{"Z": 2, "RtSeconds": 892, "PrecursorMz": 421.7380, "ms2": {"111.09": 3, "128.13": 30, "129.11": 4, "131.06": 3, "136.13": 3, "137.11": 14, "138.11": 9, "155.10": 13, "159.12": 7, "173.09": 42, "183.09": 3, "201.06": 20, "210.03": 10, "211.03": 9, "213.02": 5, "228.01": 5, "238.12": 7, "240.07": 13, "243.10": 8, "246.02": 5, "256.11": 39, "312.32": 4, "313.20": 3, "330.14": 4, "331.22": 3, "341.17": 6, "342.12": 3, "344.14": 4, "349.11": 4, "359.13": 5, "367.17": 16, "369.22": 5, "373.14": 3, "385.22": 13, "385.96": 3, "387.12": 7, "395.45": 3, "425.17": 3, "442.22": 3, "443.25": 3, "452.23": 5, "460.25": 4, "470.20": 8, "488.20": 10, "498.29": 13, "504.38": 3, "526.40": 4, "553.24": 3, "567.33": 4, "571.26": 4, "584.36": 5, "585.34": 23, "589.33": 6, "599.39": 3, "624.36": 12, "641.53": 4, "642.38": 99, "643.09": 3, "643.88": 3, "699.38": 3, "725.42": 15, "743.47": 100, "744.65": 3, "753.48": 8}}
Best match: VTGSLETK[+8.0142], very high, 99%
Formula: C29[13C]6H63N7[15N]2O14
Mass error: -2.6 ppm
Intensity explained: 65%
Cleavages seen: 7 of 7
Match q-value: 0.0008
Protein match: Non-selective voltage-gated ion channel VDAC1 (VDAC1, P21796)
Residues: 54-61
Order not shown by the fragments: none
Peak identities:
* 137.11 = y1-H2O
* 155.10 = y1
* 173.09 = a2
* 183.09 = b2-H2O
* 201.06 = b2
* 238.12 = y2-H2O
* 240.07 = b3-H2O
* 256.11 = y2
* 367.17 = y3-H2O
* 385.22 = y3
* 498.29 = y4
* 567.33 = y5-H2O
* 585.34 = y5
* 624.36 = y6-H2O
* 642.38 = y6
* 725.42 = y7-H2O
* 743.47 = y7
* 744.65 = y7 M+1

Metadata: Organism(s): Homo sapiens. Digestion: trypsin. Which instrument and fragmentation? Orbitrap Ascend and HCD. Fragment tolerance: 0.5 m/z.